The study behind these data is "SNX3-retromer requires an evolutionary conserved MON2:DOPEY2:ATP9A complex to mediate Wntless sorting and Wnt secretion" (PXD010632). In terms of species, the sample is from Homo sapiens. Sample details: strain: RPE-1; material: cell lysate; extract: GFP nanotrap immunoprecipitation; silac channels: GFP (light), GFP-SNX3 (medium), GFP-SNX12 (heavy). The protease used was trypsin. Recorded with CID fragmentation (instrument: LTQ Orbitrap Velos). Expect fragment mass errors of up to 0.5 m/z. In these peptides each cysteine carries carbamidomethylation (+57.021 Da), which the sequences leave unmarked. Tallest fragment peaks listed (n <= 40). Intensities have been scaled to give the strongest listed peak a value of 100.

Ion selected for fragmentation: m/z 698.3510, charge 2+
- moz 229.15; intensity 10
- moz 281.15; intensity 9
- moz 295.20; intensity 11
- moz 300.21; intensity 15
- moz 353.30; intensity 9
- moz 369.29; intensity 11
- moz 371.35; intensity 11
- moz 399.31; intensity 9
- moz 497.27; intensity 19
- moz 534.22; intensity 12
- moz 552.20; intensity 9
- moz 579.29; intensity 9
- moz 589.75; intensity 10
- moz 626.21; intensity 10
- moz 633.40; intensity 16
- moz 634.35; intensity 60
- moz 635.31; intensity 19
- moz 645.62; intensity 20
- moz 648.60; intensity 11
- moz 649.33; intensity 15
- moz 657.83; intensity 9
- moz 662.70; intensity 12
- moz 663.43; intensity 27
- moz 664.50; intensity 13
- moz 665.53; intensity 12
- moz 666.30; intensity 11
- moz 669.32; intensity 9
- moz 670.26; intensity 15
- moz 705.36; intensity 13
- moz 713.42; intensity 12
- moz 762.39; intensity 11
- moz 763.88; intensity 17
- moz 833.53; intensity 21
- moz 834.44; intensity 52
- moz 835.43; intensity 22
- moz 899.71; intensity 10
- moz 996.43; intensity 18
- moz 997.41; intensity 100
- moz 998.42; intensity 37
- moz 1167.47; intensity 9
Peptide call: IDAVYEAPQEEK[Label:2H(4)] [0.99]
PTMs: a SILAC label on K12
Formula: C61H90[2H]4N14O23
Calculated mass: 1394.6867 Da
Error: +0.5 ppm
Cleavages seen: 6 of 11
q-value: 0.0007
Protein match: 72 kDa type IV collagenase (MMP2, P08253)
Protein positions: 520-531
Residues the ladder does not order: I1-D2, P8-K12
Peak annotations:
y5: 634.35
y6: 705.36
y6++: 353.30
y7: 834.44
y8: 997.41
y10: 1167.47
b2: 229.15
b3: 300.21
b4: 399.31
b7: 762.39
a5: 534.22
y5 isotope: 635.31
y7 isotope: 835.43
y8 isotope: 998.42